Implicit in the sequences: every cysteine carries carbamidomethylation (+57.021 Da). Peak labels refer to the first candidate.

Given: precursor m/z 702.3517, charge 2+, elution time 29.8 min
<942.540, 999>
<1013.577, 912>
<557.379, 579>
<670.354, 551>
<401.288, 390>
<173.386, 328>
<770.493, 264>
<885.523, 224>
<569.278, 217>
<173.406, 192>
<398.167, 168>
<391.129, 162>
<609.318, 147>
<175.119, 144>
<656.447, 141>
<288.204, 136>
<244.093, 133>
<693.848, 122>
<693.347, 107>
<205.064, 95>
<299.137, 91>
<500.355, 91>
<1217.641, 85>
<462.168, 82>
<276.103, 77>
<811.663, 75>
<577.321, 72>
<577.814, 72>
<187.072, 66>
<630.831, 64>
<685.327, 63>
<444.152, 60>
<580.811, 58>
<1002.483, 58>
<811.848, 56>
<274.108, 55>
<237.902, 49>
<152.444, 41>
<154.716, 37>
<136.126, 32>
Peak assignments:
175.119: y1
187.072: b2
205.064: internal GM[Oxidation]
244.093: b3
276.103: internal GM[Oxidation]A
288.204: y2
391.129: b4
398.167: b5-CH4SO
401.288: y3
444.152: b5-H2O
462.168: b5
500.355: y4
557.379: y5
577.321: y12-CH4SO^2
580.811: y11^2
609.318: y12^2
656.447: y6
670.354: precursor-CH4SO^2
693.347: precursor-H2O^2
693.848: precursor-NH3^2
770.493: y7
885.523: y8
942.540: y9
1013.577: y10
1217.641: y12
Candidates, best first:
1. GEGM[Oxidation]AGDNVGVLLR [99%]
Mods: oxidation on M4
Formula: C57H98N18O21S
Calculated monoisotopic mass: 1402.6875 Da
Intensity explained: 80%
Backbone bonds with an ion: 12 of 13
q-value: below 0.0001
Species: Ferrimicrobium acidiphilum
Cleavage: one end was not made by the enzyme

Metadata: Species sampled: Ferrimicrobium acidiphilum DSM 19497. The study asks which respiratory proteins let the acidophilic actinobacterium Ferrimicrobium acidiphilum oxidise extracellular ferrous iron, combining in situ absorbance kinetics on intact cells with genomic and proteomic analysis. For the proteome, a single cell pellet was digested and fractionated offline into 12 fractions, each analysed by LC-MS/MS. Sample conditions: run type: fraction series; strain: DSM 19497; material: cells; fraction: basic reverse phase fraction 06. Digest: trypsin. Tandem mass spectra were obtained on Orbitrap Fusion by means of HCD fragmentation.